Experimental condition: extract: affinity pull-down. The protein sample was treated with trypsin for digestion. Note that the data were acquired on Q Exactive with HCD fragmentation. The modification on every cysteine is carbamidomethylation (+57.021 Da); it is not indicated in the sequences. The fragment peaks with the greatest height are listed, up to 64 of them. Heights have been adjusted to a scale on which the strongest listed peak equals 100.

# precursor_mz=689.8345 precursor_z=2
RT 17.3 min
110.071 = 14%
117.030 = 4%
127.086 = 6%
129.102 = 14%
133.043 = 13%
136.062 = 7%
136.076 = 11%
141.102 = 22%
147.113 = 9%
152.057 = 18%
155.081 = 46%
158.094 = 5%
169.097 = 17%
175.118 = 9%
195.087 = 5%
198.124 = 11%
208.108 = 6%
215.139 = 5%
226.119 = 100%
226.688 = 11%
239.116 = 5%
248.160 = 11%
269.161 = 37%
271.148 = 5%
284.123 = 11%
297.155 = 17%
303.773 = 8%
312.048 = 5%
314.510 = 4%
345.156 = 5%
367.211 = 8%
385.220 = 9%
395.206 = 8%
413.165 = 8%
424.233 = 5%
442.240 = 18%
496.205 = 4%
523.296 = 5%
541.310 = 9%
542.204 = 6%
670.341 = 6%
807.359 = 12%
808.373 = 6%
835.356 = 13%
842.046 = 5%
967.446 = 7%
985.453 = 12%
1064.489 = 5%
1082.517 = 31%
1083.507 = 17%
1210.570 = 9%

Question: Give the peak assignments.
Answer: 226.119 -> b3, 155.081 -> int PG, 269.161 -> a4, 1082.517 -> y10, 141.102 -> a2, 442.240 -> y4, 169.097 -> b2, 297.155 -> b4, 110.071 -> immonium H, 129.102 -> y1-H2O, 985.453 -> y9, 198.124 -> a3, 248.160 -> y2, 284.123 -> int PGE, 1210.570 -> y12, 541.310 -> y5, 385.220 -> y3, 147.113 -> y1, 367.211 -> y3-H2O, 395.206 -> int VGHT, 413.165 -> int PGEE, 967.446 -> y9-H2O, 127.086 -> int PG-CO, 208.108 -> b3-H2O, 523.296 -> y5-H2O, 195.087 -> int GH, 424.233 -> y4-H2O, 239.116 -> int HT

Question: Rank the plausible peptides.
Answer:
1) APGAPGEEEVGHTK 0.99

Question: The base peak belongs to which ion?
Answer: m/z 226.119 = b3; the first 3 residues (APG), charge 1+.